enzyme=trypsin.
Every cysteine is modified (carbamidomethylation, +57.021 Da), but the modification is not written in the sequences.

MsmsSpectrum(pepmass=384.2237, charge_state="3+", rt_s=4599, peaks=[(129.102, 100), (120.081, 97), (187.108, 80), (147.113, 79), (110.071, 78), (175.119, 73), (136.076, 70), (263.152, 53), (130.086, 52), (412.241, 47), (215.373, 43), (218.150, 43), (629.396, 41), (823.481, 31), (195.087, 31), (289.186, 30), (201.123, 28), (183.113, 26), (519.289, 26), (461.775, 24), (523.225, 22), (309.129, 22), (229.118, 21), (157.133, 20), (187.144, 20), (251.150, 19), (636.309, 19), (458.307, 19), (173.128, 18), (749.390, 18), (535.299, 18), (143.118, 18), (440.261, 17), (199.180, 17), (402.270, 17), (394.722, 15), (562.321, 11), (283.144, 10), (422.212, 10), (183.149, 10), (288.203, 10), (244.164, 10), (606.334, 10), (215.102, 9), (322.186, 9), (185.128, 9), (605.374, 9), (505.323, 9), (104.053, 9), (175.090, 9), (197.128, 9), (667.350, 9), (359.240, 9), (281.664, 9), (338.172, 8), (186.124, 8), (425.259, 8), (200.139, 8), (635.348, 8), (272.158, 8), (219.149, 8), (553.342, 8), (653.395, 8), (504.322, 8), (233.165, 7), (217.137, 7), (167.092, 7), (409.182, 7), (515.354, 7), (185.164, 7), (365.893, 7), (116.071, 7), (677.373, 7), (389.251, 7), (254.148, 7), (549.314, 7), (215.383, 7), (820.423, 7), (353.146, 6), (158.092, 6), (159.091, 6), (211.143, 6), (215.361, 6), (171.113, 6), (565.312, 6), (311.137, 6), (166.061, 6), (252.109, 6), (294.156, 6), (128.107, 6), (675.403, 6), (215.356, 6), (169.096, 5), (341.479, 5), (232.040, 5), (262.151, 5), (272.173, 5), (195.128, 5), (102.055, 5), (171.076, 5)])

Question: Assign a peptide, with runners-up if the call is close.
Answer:
1. LDVGHNLLAAK	99%

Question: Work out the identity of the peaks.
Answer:
mz,ion
129.102,y_1-H2O
147.113,y_1
110.071,immonium H
130.086,y_1-NH3
412.241,y_8++
218.150,y_2
629.396,y_6
823.481,y_8
289.186,y_3
201.123,a_2
519.289,y_10++
461.775,y_9++
309.129,int GHN
229.118,b_2
636.309,b_6
749.390,b_7
402.270,y_4
422.212,int GHNL
200.139,y_2-H2O
272.158,y_3-NH3
409.182,int DVGH
515.354,y_5
294.156,int VGH

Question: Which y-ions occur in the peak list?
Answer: y1, y2, y3, y4, y5, y6, y8, y9 and y10.

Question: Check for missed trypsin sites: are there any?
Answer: Missed sites: 0.